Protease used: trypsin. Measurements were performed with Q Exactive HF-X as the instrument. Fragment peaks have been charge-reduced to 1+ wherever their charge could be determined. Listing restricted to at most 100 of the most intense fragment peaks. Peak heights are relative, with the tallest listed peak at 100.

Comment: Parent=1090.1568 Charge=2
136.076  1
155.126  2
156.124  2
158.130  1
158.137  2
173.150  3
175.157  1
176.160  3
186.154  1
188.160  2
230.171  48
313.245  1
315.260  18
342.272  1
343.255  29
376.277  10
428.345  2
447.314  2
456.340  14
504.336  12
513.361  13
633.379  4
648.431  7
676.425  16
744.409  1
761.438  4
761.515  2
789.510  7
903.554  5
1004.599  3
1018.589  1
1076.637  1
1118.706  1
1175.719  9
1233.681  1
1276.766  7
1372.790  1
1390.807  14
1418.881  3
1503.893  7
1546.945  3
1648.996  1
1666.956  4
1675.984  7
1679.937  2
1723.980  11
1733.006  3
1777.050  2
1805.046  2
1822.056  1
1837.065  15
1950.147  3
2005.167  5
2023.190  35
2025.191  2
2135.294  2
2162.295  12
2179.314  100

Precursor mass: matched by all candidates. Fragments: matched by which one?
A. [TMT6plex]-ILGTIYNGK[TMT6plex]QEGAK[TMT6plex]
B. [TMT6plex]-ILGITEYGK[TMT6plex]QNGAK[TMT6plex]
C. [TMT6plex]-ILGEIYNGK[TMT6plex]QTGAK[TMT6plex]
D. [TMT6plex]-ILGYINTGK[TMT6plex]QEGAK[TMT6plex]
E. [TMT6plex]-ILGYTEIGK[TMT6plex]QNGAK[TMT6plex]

Answer: D

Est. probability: 99%
Fragment assignments: 376.277 = y1+ +K[TMT6plex]; 447.314 = y2+ +A; 504.336 = y3+ +G; 633.379 = y4+ +E; 761.438 = y5+ +Q; 1118.706 = y6+ +K[TMT6plex]; 1175.719 = y7+ +G; 1276.766 = y8+ +T; 1390.807 = y9+ +N; 1503.893 = y10+ +I; 1666.956 = y11+ +Y; 1723.980 = y12+ +G; 1837.065 = y13+ +L; 343.255 = b1+ +[TMT6plex]-I; 456.340 = b2+ +L; 513.361 = b3+ +G; 676.425 = b4+ +Y; 789.510 = b5+ +I; 903.554 = b6+ +N; 1004.599 = b7+ +T; 1418.881 = b9+ +GK[TMT6plex]; 1546.945 = b10+ +Q; 1675.984 = b11+ +E; 1733.006 = b12+ +G; 744.409 = y5-NH3+; 1372.790 = y9-H2O+; 315.260 = a1+; 428.345 = a2+; 648.431 = a4+; 761.515 = a5+; 2179.314 = precursor+; 136.076 = immonium Y; 230.171 = tag ion